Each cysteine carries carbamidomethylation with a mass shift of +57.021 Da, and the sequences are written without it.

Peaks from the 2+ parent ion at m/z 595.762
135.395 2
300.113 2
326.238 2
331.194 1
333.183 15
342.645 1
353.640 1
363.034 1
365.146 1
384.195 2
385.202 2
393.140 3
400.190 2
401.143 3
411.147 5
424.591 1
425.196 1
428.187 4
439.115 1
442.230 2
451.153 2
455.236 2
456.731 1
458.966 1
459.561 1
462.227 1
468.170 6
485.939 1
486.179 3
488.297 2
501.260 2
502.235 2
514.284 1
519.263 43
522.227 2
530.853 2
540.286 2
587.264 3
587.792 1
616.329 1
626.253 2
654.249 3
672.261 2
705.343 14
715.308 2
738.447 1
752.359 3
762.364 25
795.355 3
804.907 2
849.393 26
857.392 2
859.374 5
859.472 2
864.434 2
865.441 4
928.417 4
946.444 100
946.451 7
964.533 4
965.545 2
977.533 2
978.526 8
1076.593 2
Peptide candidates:
1) EDPSGWWTGR (prob. 99%)
Modifications: none | Monoisotopic mass: 1189.5152 Da | Bonds covered: 6 of 9 | From protein: Unconventional myosin-Ie (MYO1E, Q12965) | Location: 1083-1092 | Protein's organism: Homo sapiens | Precursor neutral mass: 1189.509 Da
Assignments:
- y3, 333.183
- b4-H2O, 411.147
- y7++, 425.196
- int(PSGW), 428.187
- b5-H2O, 468.170
- b5, 486.179
- y4-H2O, 501.260
- y4-NH3, 502.235
- y4, 519.263
- y9-H2O++, 522.227
- b6-H2O, 654.249
- b6, 672.261
- y5, 705.343
- y6, 762.364
- y7, 849.393
- y8-H2O, 928.417
- y8, 946.451

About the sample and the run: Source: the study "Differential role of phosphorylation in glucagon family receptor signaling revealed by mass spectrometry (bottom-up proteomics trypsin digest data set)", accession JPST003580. The sample under study is from Homo sapiens. Sample details: strain: FreeStyle 293-F; material: cells; treatment: vehicle (DMSO); time: 10 min. The peptides come from proteins digested with trypsin.